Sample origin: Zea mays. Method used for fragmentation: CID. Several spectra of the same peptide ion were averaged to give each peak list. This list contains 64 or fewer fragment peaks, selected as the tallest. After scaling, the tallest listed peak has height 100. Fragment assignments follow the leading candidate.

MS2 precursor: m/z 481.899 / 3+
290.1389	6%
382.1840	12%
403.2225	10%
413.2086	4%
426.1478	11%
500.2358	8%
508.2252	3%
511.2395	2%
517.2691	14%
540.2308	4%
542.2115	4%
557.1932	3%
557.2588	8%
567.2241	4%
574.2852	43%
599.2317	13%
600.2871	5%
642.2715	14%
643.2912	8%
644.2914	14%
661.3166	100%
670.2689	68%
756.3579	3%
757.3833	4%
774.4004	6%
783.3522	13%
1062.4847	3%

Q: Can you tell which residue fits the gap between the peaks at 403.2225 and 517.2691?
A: Difference 114.0466, in line with asparagine (N) (residue mass 114.0429).

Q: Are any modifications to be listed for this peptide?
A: Yep: carbamidomethylation on C4.

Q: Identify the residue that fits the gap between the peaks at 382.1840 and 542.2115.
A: The observed gap, 160.0275, agrees with the residue mass of cysteine (C) with carbamidomethylation, 160.0306.

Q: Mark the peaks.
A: 290.14 (y2) | 403.22 (y3) | 517.27 (y4) | 574.29 (y5) | 661.32 (y6) | 774.40 (y7) | 1062.48 (y10) | 382.18 (b3) | 542.21 (b4) | 599.23 (b5) | 670.27 (b6) | 783.35 (b7) | 500.24 (y4-17) | 557.26 (y5-17) | 644.29 (y6-17) | 757.38 (y7-17) | 642.27 (a6) | 426.15 (internal HC[Carbamidomethyl]GA)

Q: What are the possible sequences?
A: MLHC[Carbamidomethyl]GAISGNIDR
Assignment confidence: 0.99